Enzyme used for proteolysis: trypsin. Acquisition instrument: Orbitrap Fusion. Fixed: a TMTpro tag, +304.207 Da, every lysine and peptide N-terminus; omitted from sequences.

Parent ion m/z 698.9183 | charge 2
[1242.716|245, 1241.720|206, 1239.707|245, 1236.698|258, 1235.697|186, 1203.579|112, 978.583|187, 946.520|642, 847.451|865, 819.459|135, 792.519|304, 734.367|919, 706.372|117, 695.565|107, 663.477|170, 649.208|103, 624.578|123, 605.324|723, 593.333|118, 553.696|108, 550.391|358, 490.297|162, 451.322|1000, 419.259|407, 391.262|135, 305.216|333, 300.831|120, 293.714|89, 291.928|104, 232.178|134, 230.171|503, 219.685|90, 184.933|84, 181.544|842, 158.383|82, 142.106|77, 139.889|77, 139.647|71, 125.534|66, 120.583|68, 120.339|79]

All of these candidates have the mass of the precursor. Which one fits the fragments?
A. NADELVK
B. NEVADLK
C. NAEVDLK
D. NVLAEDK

Answer: A (NADELVK).

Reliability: almost certain
Assigned peaks:
305.216,tag ion
391.262,a1
419.259,b1
451.322,y1
490.297,b2
550.391,y2
605.324,b3
663.477,y3
706.372,a4
734.367,b4
792.519,y4
819.459,a5
847.451,b5
946.520,b6
978.583,y6